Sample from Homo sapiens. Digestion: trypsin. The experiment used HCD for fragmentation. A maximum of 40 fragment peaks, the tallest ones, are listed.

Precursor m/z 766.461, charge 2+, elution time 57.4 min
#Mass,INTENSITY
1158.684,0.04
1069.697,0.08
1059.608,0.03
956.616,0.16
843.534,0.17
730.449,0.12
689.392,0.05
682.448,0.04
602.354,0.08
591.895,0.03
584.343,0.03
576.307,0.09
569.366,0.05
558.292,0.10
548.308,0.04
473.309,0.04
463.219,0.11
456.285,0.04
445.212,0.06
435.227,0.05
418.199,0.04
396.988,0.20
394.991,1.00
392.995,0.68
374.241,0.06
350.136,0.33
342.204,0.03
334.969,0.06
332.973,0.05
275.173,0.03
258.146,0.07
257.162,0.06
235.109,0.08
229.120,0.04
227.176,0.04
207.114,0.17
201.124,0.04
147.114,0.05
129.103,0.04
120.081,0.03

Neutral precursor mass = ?
1530.907 Da, calculated as (m/z − 1.00728) × 2.

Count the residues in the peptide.
It contains 13 residues.

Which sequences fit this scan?
SFDLLILKEVVQK, probability 99%

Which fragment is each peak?
147.11 y1, 275.17 y2, 374.24 y3, 473.31 y4, 602.35 y5, 730.45 y6, 843.53 y7, 956.62 y8, 1069.70 y9, 591.90 y10^2, 235.11 b2, 350.14 b3, 463.22 b4, 576.31 b5, 689.39 b6, 1059.61 b9, 1158.68 b10, 129.10 y1-H2O, 257.16 y2-H2O, 258.15 y2-NH3, 456.29 y4-NH3, 584.34 y5-H2O, 445.21 b4-H2O, 558.29 b5-H2O, 207.11 a2, 435.23 a4, 548.31 a5, 201.12 internal DL-CO, 227.18 internal LL, 229.12 internal DL, 342.20 internal DLL, 120.08 Imm-F

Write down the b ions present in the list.
b2, b3, b4, b5, b6, b9 and b10.

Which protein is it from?
THO complex subunit 2 (THOC2, Q8NI27), residues 673 to 685.